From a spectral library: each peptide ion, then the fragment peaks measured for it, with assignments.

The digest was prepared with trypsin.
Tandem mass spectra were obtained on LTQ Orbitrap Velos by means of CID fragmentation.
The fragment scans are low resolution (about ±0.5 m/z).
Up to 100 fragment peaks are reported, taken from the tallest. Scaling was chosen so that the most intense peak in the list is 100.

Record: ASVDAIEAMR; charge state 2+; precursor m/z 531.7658
159.04,2[b2]  175.03,6
199.12,3  215.15,2
240.08,13[b3-H2O]  257.10,4
258.11,4  260.13,3
306.14,20[y2]  327.21,4
345.25,2  355.16,9[b4-H2O]
359.27,3[y3-H2O]  371.22,3
373.13,16[b4]  375.21,2
377.20,30[y3]  381.28,2
398.19,3  399.25,2
414.55,2  415.37,2
416.19,3[a5]  423.40,23
424.32,2  425.33,2
426.23,29[b5-H2O]  432.33,10
440.24,2  444.13,28[b5]
450.31,2  452.69,49[y8 2+]
453.30,4  460.39,5
468.27,9  471.76,2
472.52,3  474.28,3
480.98,47  481.82,6
486.40,2  487.40,2
488.31,2  490.39,2
495.67,2  496.40,7
500.33,4  501.41,3
506.26,96[y4]  507.29,8[y4 iso1]
509.48,2  512.26,3
513.55,10  514.34,7
521.47,2  522.75,76[precursor-H2O 2+]
523.69,2  539.28,18[b6-H2O]
540.30,2[b6-H2O iso1]  557.30,25[b6]
571.45,2  587.47,2
588.47,5  589.51,2
597.52,2  602.56,2
619.37,91[y5]  620.43,9[y5 iso1]
642.19,3  658.42,2
668.33,12[b7-H2O]  686.37,16[b7]
687.29,4[b7 iso1]  690.41,42[y6]
691.39,4[y6 iso1]  694.46,2
735.50,13  736.51,5
738.38,2  739.39,10[b8-H2O]
740.38,3[b8-H2O iso1]  757.33,10[b8]
758.44,2[b8 iso1]  784.50,2
785.43,2  802.40,4
805.42,100[y7]  806.43,19[y7 iso1]
846.59,3  863.54,14
864.49,4  870.45,9[b9-H2O]
886.68,2  888.29,8[b9]
889.37,2[b9 iso1]  897.52,2
904.49,25[y8]  905.59,4[y8 iso1]
915.30,3  916.26,2
Confidence: 0.99